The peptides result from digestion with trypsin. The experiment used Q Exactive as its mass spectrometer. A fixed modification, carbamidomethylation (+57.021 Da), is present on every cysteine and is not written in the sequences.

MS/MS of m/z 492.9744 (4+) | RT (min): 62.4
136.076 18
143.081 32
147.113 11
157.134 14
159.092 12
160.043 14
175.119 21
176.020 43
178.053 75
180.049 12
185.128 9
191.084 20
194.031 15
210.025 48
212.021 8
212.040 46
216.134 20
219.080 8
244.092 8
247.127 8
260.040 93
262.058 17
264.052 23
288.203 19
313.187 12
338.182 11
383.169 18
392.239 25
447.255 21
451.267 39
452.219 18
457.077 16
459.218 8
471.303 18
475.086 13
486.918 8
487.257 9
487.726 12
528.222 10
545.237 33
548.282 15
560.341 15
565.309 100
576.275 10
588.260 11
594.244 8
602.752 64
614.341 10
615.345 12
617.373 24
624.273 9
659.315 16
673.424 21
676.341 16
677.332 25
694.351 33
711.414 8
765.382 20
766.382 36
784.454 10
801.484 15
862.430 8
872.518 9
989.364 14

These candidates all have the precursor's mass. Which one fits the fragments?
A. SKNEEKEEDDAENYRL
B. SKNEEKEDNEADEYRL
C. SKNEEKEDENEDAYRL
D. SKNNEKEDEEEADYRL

SKNEEKEEDDAENYRL, option A.

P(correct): 0.99
Assignments: 288.203 y2 | 451.267 y3 | 565.309 y4 | 694.351 y5 | 765.382 y6 | 216.134 b2 | 459.218 b4 | 588.260 b5 | 487.726 b8++ | 545.237 b9++ | 602.752 b10++ | 548.282 y4-NH3 | 676.341 y5-H2O | 677.332 y5-NH3 | 594.244 b10-NH3++ | 136.076 Imm-Y